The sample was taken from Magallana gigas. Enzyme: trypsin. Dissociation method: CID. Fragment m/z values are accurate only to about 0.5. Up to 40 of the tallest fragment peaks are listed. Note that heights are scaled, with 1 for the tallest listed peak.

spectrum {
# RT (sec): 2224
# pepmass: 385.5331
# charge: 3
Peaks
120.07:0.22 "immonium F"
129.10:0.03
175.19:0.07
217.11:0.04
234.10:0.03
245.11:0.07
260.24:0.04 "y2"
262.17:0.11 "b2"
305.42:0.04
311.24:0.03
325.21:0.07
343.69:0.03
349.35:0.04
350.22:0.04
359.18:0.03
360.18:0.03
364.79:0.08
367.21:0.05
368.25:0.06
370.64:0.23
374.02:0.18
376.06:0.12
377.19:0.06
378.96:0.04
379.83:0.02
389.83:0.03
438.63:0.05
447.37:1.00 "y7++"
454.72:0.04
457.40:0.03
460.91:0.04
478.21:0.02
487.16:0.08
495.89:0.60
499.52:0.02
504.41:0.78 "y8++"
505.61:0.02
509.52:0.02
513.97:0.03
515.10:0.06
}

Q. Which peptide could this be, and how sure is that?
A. FNDENFKLK - firm, 99%

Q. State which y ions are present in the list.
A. y2, y7 and y8.

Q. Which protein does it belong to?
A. Peptidyl-prolyl cis-trans isomerase (A0A8W8MNT9), residues 83 to 91; number of other genes with the same peptide: 1.

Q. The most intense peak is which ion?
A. m/z 447.37 represents y7++, namely the last 7 residues (DENFKLK), charge 2+.

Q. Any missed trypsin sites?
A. Missed cleavage count: 1; located after K7.